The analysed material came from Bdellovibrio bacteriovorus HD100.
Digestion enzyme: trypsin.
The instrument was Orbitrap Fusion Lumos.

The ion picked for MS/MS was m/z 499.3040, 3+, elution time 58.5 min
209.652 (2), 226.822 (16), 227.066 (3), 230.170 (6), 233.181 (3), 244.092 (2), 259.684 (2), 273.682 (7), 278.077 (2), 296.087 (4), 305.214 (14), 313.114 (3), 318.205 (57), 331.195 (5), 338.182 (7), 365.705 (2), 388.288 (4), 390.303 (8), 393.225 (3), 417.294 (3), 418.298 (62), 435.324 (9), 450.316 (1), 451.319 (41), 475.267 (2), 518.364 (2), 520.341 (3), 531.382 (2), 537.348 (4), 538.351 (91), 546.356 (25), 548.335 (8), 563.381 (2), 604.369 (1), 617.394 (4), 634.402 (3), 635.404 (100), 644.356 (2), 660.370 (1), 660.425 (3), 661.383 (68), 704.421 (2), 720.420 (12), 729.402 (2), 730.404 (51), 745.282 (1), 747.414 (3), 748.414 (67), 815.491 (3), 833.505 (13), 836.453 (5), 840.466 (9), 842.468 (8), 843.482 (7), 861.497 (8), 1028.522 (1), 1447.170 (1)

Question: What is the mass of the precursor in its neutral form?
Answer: 1494.890 Da. Working: subtract the proton mass 1.00728 from the m/z, then multiply by 3.

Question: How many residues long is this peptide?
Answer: Residue count: 8.

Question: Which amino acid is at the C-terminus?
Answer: Lysine, symbol K.

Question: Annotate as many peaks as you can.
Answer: 451.319 [y1 +K[TMTpro]] | 538.351 [y2 +S] | 635.404 [y3 +P] | 318.205 [y3++] | 418.298 [b1 +[TMTpro]-L] | 546.356 [b2 +Q] | 661.383 [b3 +D] | 748.414 [b4 +S] | 861.497 [b5 +L] | 520.341 [y2-H2O] | 617.394 [y3-H2O] | 644.356 [b3-NH3] | 730.404 [b4-H2O] | 843.482 [b5-H2O] | 390.303 [a1] | 518.364 [a2] | 720.420 [a4] | 833.505 [a5] | 244.092 [internal-QD] | 305.214 [tag ion]

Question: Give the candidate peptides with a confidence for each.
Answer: [TMTpro]-LQDSLPSK[TMTpro]
Reliability: very high